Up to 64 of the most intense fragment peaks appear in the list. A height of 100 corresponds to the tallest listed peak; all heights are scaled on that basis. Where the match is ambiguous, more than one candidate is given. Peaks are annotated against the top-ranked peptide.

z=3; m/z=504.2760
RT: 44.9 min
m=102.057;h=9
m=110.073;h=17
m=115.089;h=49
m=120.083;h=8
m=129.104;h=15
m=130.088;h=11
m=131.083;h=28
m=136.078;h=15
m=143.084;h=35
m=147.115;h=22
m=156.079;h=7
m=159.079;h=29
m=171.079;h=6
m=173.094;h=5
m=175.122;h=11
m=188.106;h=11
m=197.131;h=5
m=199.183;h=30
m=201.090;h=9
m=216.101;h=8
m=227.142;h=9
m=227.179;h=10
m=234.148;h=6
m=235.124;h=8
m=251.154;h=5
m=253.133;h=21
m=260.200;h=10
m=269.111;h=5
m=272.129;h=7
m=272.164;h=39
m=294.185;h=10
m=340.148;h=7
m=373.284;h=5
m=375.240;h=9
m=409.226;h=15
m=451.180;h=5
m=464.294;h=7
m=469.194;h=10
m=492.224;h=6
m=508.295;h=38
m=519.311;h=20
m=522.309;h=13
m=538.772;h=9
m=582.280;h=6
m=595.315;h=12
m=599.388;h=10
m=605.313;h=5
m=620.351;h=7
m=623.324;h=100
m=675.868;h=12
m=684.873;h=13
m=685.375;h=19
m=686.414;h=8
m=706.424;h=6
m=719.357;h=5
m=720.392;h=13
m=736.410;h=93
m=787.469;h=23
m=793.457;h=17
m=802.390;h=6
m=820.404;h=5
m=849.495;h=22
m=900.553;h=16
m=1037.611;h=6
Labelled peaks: 147.12 [y1]; 260.20 [y2]; 373.28 [y3]; 599.39 [y5]; 686.41 [y6]; 787.47 [y7]; 900.55 [y8]; 1037.61 [y9]; 519.31 [y9^2]; 620.35 [y11^2]; 684.87 [y12^2]; 720.39 [y13^2]; 143.08 [b2]; 272.13 [b3]; 129.10 [y1-H2O]; 130.09 [y1-NH3]; 675.87 [y12-H2O^2]; 115.09 [a2]; 340.15 [internal-AMH]; 469.19 [internal-EAMH]; 102.06 [Imm-E]; 110.07 [Imm-H]; 685.38 [y12^2 isotope]
Proposed sequence: AAEAMHITSPELLK (99%)
Mods: none; Error: +13.3 ppm; Explained intensity: 34%; Protein match: Acetyl-coenzyme A carboxylase carboxyl transferase subunit alpha (accA, A0A1D2LE85); Position in protein: 243-256; Protein's organism: Brochothrix thermosphacta
Further peaks fit a co-eluting peptide: SAIIDVYAR/2 at m/z 504.29, with 159.08 [b2]; 175.12 [y1]; 272.16 [b3]; 409.23 [y3]; 508.30 [y4]; 623.32 [y5]; 736.41 [y6]; 849.50 [y7]

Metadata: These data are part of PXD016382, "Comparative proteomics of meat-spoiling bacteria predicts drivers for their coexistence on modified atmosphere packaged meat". Proteins were subjected to digestion with trypsin. MS/MS on Q Exactive HF-X, fragmentation by HCD.